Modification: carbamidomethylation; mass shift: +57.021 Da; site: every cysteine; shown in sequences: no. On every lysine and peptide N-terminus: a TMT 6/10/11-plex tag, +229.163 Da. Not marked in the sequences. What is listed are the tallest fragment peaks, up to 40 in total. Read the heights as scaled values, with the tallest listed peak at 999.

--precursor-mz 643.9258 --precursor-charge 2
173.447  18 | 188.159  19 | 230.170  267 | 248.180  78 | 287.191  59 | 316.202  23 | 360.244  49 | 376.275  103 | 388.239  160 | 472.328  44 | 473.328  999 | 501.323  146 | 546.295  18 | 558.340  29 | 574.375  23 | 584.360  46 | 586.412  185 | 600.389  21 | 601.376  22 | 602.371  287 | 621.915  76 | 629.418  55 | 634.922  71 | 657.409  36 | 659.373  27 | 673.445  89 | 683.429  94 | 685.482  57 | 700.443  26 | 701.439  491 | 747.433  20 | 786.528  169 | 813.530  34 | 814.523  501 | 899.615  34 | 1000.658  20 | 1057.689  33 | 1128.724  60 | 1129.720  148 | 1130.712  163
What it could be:
* GTITVIPK [99%]
Modified residues: only the fixed ones
Molecular formula: C54[13C]8H109N11[15N]2O15
Theoretical neutral mass: 1285.8375 Da
Precursor mass error: -0.4 ppm
Bond coverage: 7 of 7
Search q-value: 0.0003
Observed mass: 1285.837 Da
Order not shown by the fragments: none
Annotated peaks:
- 376.275: y1
- 473.328: y2
- 586.412: y3
- 685.482: y4
- 786.528: y5
- 899.615: y6
- 1000.658: y7
- 287.191: b1
- 388.239: b2
- 501.323: b3
- 602.371: b4
- 701.439: b5
- 814.523: b6
- 584.360: b4-H2O
- 683.429: b5-H2O
- 360.244: a2
- 574.375: a4
- 673.445: a5
- 634.922: p-H2O++
- 230.170: whole tag

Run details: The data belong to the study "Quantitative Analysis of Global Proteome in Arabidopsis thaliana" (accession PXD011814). This one is from Arabidopsis thaliana. Conditions of this sample: material: seedling. enzyme=trypsin. The instrument in this experiment was Q Exactive; ions were fragmented by HCD.